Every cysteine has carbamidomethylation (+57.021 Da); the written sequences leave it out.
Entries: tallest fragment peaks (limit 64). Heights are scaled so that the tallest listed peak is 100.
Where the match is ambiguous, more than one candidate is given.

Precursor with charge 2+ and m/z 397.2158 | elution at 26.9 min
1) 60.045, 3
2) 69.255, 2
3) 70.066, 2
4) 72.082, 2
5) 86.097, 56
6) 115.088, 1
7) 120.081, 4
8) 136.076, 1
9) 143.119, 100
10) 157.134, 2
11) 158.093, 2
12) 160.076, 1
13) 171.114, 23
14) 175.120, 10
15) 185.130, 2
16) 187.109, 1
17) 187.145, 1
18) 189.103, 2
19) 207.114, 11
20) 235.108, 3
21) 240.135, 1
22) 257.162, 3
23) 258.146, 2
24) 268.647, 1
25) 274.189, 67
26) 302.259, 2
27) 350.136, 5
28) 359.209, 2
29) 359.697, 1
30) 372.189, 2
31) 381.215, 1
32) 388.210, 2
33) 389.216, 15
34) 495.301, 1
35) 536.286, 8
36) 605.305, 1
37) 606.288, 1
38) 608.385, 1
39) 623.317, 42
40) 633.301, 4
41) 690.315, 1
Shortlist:
1) GLSFDVR (prob. 0.95)
Modified residues: none
Calculated monoisotopic mass: 792.4130 Da
Precursor mass error: +5.1 ppm
Matched intensity: 93%
Backbone bonds with an ion: 5 of 6
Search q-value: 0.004
From protein: Polymeric immunoglobulin receptor (PIGR, A0A9L0T780)
Taxon: Equus caballus
Interpreted peaks: 60.045 [imm S], 72.082 [imm V], 86.097 [imm L/I], 120.081 [imm F], 143.119 [a2], 158.093 [y1-NH3], 171.114 [b2], 175.120 [y1], 207.114 [internal SF-CO], 235.108 [internal SF], 240.135 [b3-H2O], 257.162 [y2-NH3], 258.146 [b3], 268.647 [y4²⁺], 274.189 [y2], 350.136 [internal SFD], 359.697 [y6-H2O²⁺], 372.189 [y3-NH3], 388.210 [parent-H2O²⁺], 389.216 [y3], 536.286 [y4], 605.305 [y5-H2O], 606.288 [y5-NH3], 623.317 [y5]

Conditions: The analysed material came from Equus caballus. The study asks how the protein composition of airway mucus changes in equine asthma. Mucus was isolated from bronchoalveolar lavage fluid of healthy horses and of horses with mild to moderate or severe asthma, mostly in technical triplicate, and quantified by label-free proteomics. The sample: material: airway mucus from bronchoalveolar lavage fluid; extract: Alcian Blue precipitated mucus pellet, FASP tryptic digest. Proteins were subjected to digestion with trypsin. Which instrument and fragmentation? Q Exactive HF and HCD.